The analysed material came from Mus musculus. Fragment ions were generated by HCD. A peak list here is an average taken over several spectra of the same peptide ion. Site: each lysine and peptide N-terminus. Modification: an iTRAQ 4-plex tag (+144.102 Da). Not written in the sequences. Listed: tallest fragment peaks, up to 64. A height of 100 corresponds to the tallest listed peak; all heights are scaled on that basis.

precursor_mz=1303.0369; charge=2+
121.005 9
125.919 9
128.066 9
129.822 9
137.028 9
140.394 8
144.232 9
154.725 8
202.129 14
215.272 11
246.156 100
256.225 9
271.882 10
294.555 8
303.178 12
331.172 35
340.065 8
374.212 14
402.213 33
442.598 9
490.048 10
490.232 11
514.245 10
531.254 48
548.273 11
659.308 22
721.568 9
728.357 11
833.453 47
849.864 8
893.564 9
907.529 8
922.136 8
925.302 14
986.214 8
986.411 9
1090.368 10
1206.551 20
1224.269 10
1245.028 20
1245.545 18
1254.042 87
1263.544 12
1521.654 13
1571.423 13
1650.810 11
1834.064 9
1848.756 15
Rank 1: GEAEQS(ph)EEEGEEEDKAEDAR 0.99
PTMs: phosphorylation on S6
Monoisotopic mass: 2604.0592 Da
Backbone bonds with an ion: 10 of 19
Protein match: Microtubule-associated protein 1B (Map1b, P14873)
Position in protein: 1008-1027
Species: Mus musculus
Order not shown by the fragments: S6-E8, E9-E11, E12-D14, K15-A16, E17-D18, A19-R20
Fragment ions: 202.129 b1, 246.156 y2, 303.178 a2, 331.172 b2, 374.212 a3, 402.213 b3, 490.232 y4, 531.254 b4, 659.308 b5, 833.453 y6, 986.411 b8-H3PO4, 1206.551 y9, 1254.042 p-H3PO4 2+, 1521.654 y12, 1848.756 y15-H3PO4